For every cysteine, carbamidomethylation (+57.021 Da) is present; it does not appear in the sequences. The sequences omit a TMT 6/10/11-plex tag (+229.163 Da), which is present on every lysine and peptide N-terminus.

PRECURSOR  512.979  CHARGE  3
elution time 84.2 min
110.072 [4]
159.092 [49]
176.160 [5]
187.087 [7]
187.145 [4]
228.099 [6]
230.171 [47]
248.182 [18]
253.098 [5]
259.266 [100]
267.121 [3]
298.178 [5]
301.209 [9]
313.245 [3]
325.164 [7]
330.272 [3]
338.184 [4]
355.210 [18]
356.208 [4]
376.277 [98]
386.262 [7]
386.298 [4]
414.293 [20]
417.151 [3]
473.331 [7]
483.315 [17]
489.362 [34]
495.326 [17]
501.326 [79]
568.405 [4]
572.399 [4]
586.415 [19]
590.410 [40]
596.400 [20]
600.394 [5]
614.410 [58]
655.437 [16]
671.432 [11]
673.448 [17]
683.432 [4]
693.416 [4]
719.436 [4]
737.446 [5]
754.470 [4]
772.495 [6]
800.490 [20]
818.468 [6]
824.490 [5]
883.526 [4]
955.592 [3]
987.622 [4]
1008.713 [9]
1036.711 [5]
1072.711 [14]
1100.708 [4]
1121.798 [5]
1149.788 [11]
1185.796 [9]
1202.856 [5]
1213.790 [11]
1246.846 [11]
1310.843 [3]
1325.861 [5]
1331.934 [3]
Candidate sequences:
  ALSIWM[+15.9949]TLK | 0.99
Modified residues: oxidation on M6; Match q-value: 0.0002; Precursor neutral mass: 1535.915 Da; Residues the ladder does not order: none
Ion assignments:
110.072 [4] none
159.092 [49] immonium W
176.160 [5] none
187.087 [7] none
187.145 [4] none
228.099 [6] none
230.171 [47] cleaved tag
248.182 [18] none
253.098 [5] none
259.266 [100] none
267.121 [3] none
298.178 [5] none
301.209 [9] b1+
313.245 [3] none
325.164 [7] none
330.272 [3] none
338.184 [4] none
355.210 [18] none
356.208 [4] none
376.277 [98] y1+
386.262 [7] none
386.298 [4] a2+
414.293 [20] b2+
417.151 [3] none
473.331 [7] a3+
483.315 [17] b3-H2O+
489.362 [34] y2+
495.326 [17] none
501.326 [79] b3+
568.405 [4] none
572.399 [4] y3-H2O+
586.415 [19] a4+
590.410 [40] y3+
596.400 [20] b4-H2O+
600.394 [5] none
614.410 [58] b4+
655.437 [16] none
671.432 [11] none
673.448 [17] y4-CH4SO+
683.432 [4] none
693.416 [4] none
719.436 [4] y4-H2O+
737.446 [5] y4+
754.470 [4] none
772.495 [6] a5+
800.490 [20] b5+
818.468 [6] none
824.490 [5] none
883.526 [4] b6-CH4SO+
955.592 [3] none
987.622 [4] none
1008.713 [9] none
1036.711 [5] none
1072.711 [14] none
1100.708 [4] none
1121.798 [5] none
1149.788 [11] none
1185.796 [9] none
1202.856 [5] none
1213.790 [11] none
1246.846 [11] none
1310.843 [3] none
1325.861 [5] none
1331.934 [3] none

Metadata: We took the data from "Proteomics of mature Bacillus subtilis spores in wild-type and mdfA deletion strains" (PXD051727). Biological source: Bacillus subtilis PY79. Sample details: strain: PY79; material: mature spores; extract: high pH reversed-phase peptide fraction; fraction: 8. The proteins underwent trypsin digestion. The spectra were recorded on Orbitrap Fusion.